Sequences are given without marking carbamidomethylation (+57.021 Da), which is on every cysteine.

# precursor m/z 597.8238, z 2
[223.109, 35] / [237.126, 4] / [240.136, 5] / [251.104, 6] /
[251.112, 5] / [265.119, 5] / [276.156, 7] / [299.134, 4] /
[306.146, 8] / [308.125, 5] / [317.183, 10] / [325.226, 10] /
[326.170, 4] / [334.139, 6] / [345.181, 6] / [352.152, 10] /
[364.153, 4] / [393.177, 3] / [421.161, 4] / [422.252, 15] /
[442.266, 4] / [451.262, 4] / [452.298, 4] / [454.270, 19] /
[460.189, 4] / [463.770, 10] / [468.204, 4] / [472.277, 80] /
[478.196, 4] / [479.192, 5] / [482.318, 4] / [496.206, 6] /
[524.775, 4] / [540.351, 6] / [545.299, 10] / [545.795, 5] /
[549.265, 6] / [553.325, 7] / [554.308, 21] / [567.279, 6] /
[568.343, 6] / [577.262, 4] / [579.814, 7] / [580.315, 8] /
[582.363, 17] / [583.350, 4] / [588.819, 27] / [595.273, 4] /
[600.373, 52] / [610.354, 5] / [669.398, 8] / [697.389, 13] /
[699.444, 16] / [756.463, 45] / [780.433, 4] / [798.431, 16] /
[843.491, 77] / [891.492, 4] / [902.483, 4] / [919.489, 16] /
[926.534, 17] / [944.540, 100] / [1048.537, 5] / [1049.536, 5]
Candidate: SYTSGVKPVEK
Estimated probability: 99%
Other candidates: nothing close
Modified residues: none
Theoretical neutral mass: 1193.6292 Da
Explained intensity: 79%
Backbone bonds with an ion: 9 of 10
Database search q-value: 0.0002
Precursor neutral mass: 1193.633 Da
Order not shown by the fragments: P8-V9
Explained peaks: y9 = 944.540, y4 = 472.277, y8 = 843.491, y5 = 600.373, y7 = 756.463, a2 = 223.109, prec-H2O^2 = 588.819, y10^2 = 554.308, y4-H2O = 454.270, y5-H2O = 582.363, y9-H2O = 926.534, y6 = 699.444, b9 = 919.489, y8^2 = 422.252, int VKP = 325.226, y9-H2O^2 = 463.770, y10-H2O^2 = 545.299, b3 = 352.152, y2 = 276.156, a6 = 567.279, b2 = 251.104, b3-H2O = 334.139, b5 = 496.206, b10 13C = 1049.536, b10 = 1048.537, y10-NH3^2 = 545.795, int YT = 265.119, b10^2 = 524.775, b6-H2O = 577.262, int PVE = 326.170, a9 = 891.492, b6 = 595.273, y5-NH3 = 583.350, b5-H2O = 478.196

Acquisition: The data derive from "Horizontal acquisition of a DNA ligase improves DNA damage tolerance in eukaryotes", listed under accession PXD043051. Material from Adineta vaga was analysed. The sample: material: whole animal soluble protein extract. The digest was prepared with trypsin. MS used: timsTOF Pro.